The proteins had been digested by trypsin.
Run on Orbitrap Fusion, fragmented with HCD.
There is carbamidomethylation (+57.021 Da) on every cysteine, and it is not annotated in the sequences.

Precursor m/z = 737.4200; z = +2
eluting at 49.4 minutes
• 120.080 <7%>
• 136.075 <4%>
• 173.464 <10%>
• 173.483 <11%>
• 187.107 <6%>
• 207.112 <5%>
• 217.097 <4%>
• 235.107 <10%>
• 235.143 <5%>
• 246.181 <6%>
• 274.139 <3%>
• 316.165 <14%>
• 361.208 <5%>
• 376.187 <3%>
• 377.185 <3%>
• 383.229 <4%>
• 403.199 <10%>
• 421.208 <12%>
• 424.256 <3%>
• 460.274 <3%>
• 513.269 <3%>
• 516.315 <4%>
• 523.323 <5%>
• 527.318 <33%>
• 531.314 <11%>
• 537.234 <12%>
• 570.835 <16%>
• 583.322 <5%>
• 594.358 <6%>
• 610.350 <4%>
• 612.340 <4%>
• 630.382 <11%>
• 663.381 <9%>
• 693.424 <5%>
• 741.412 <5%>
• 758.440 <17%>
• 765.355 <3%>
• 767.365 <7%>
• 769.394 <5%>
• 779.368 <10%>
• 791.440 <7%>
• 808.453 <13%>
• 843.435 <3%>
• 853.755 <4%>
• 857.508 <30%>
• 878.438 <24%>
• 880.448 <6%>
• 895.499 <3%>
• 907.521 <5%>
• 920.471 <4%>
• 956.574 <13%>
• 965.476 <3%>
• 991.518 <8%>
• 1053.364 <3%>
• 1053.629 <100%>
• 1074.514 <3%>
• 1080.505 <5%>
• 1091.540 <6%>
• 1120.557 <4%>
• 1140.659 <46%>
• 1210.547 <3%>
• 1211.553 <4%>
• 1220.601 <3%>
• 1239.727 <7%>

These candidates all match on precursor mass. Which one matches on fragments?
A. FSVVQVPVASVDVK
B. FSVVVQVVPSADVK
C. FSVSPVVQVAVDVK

The answer is FSVSPVVQVAVDVK, option C.

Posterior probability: 0.99
Fragment ions:
imm. F: 120.080
SV internal: 187.107
a2: 207.112
b2-H2O: 217.097
b2: 235.107
y2: 246.181
SVS internal: 274.139
b3-H2O: 316.165
y3: 361.208
VSPV internal: 383.229
b4-H2O: 403.199
b4: 421.208
PVVQ internal: 424.256
y4: 460.274
PVVQV internal: 523.323
y10^2+: 527.318
y5: 531.314
y11^2+: 570.835
PVVQVA internal: 594.358
y6: 630.382
y7-NH3: 741.412
y7: 758.440
y8: 857.508
y9: 956.574
y10: 1053.629
y11: 1140.659
y12: 1239.727
Another precursor seems to contribute: LGEHNIDVLEGNEQFINAAK, charge 3, m/z 737.71; its peaks: y5 516.315, y6 663.381, b7 779.368, y7 791.440, b8 878.438, b9 991.518, y10 1091.540, b10 1120.557